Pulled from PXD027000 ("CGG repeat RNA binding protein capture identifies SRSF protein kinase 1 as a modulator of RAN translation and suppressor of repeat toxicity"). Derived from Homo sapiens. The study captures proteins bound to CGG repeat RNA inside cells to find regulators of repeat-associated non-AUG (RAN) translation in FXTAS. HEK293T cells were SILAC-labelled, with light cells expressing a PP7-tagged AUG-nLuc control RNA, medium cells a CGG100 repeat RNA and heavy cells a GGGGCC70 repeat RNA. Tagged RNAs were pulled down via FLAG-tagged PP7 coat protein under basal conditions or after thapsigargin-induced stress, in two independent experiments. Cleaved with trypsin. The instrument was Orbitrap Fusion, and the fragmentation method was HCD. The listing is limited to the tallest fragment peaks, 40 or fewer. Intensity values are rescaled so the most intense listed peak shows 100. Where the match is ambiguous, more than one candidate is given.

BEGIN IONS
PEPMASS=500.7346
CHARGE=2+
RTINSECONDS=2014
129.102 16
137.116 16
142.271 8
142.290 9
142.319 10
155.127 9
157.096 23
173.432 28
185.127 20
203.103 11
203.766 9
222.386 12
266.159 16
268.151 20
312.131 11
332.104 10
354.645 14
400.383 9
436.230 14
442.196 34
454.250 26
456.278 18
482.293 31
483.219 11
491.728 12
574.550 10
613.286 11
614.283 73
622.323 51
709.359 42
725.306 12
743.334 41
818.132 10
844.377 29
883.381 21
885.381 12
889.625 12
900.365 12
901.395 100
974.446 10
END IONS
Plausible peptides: {"VGTEC[Carbamidomethyl]GNQK[Label:13C(6)15N(2)]": 0.99}
PTMs: carbamidomethylation on C5 and a heavy SILAC label on K9
Molecular formula: C32[13C]6H65N11[15N]2O16S
Mass error: +1.2 ppm
Explained intensity: 52%
Bonds covered: 6 of 8
Protein's organism: Homo sapiens
Stretches of unproven order: G6-Q8
Identified fragments: 155.127: y1, 454.250: y4, 614.283: y5, 743.334: y6, 844.377: y7, 901.395: y8, 157.096: b2, 137.116: y1-H2O, 266.159: y2-NH3, 725.306: y6-H2O, 883.381: y8-H2O, 442.196: y8-H2O++, 129.102: a2, 491.728: p-H2O++, 332.104: C[Carbamidomethyl]GN internal